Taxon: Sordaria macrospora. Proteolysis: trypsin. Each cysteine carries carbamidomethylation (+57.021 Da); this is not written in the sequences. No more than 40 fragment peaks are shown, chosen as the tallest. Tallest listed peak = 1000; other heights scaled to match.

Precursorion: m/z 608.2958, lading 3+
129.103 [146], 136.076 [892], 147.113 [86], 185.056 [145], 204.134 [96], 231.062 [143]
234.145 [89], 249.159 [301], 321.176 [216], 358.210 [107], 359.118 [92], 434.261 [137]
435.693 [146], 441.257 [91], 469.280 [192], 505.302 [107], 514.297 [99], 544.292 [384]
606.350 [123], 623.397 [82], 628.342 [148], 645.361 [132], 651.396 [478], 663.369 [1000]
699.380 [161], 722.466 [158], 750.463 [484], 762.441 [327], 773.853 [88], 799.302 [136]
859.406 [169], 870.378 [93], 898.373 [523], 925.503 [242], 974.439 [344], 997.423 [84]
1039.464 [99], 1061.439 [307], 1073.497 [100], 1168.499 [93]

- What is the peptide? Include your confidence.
  DDQVM(ox)HGVYVGTALSSK
Confidence in the match: high
Lower-ranked matches: none in contention

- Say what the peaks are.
  147.113 (y1); 234.145 (y2); 321.176 (y3); 434.261 (y4); 505.302 (y5); 606.350 (y6); 663.369 (y7); 762.441 (y8); 925.503 (y9); 231.062 (b2); 359.118 (b3); 799.302 (b7); 898.373 (b8); 1061.439 (b9); 129.103 (y1-H2O); 645.361 (y7-H2O); 870.378 (a8); 136.076 (imm. Y)
Likely co-fragmented peptide: RINGPLVVDCANGVGGPK (3+), giving 358.210 (y4); 441.257 (b4); 514.297 (y6); 628.342 (y7); 651.396 (b6); 699.380 (y8); 750.463 (b7); 859.406 (y9); 974.439 (y10)